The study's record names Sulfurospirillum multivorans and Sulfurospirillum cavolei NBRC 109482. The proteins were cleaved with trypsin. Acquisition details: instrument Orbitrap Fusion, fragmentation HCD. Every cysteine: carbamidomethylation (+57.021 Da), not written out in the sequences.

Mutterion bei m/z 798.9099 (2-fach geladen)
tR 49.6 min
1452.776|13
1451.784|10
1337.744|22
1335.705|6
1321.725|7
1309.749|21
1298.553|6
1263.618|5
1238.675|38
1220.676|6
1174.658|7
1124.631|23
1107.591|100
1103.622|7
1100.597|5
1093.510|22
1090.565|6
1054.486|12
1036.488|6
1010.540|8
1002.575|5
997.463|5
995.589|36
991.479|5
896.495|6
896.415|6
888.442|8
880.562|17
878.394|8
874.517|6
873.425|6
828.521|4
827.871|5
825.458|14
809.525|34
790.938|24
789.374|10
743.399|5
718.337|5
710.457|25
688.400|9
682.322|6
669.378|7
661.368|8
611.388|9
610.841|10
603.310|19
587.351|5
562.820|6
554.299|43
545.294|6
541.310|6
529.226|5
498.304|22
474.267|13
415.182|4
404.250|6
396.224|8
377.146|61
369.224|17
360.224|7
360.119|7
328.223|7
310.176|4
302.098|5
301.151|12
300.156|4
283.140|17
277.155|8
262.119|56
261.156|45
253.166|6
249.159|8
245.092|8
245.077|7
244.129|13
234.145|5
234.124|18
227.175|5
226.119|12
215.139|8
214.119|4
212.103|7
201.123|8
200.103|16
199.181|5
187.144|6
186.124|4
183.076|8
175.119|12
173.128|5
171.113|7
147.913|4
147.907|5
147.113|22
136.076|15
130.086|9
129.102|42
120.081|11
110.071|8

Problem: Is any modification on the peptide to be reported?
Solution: None to report.

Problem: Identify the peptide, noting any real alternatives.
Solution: NFDIPNAHTLEVAR - firm

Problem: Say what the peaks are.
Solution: imm(H) at 110.071, imm(F) at 120.081, y1 at 175.119, a2 at 234.124, b2-NH3 at 245.092, b2 at 262.119, int PNA at 283.140, int EVA at 300.156, b3-NH3 at 360.119, b3 at 377.146, int IPNA at 396.224, y4 at 474.267, y10-H2O²⁺ at 545.294, y10²⁺ at 554.299, y5 at 587.351, y11²⁺ at 610.841, y6 at 688.400, y7 at 825.458, y8 at 896.495, y9 at 1010.540, y10-NH3 at 1090.565, y10 at 1107.591, y11 at 1220.676, y12 at 1335.705

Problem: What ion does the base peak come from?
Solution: The identity of the m/z 1107.591 peak is y10: the last 10 residues (PNAHTLEVAR), charge 1+.

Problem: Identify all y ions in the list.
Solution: y1, y4, y5, y6, y7, y8, y9, y10, y11 and y12.

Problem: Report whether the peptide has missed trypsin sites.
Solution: No missed cleavages.

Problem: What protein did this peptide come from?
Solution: NADH-ubiquinone oxidoreductase chain F (nuoF, A0AA86AL03, Sulfurospirillum multivorans), residues 9 to 22.